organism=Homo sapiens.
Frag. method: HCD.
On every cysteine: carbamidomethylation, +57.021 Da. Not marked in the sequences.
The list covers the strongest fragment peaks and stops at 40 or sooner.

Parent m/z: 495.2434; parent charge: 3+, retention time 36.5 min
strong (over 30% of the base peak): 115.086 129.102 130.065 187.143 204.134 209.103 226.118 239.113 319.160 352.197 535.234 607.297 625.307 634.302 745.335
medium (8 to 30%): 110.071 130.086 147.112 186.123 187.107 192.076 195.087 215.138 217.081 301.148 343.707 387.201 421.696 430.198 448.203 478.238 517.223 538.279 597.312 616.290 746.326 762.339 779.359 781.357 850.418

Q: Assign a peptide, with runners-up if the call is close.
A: THLWSPQVSEDGK
Assignment confidence: near certain
Could also be: none close

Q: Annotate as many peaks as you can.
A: 110.071 is immonium H; 129.102 is y1-H2O; 130.086 is y1-NH3; 147.112 is y1; 186.123 is y2-H2O; 187.107 is y2-NH3; 204.134 is y2; 217.081 is internal-SE; 226.118 is internal-PQ; 239.113 is b2; 301.148 is y3-H2O; 319.160 is y3; 352.197 is b3; 387.201 is internal-LWS; 421.696 is y8-NH3++; 448.203 is y4; 517.223 is y5-H2O; 535.234 is y5; 538.279 is b4; 597.312 is a5; 607.297 is b5-H2O; 616.290 is y6-H2O; 625.307 is b5; 634.302 is y6; 745.335 is y7-NH3; 850.418 is b7

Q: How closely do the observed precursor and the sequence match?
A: The calculated m/z is 495.2440, so the error is -1.3 ppm.

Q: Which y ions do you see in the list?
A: y1, y2, y3, y4, y5 and y6.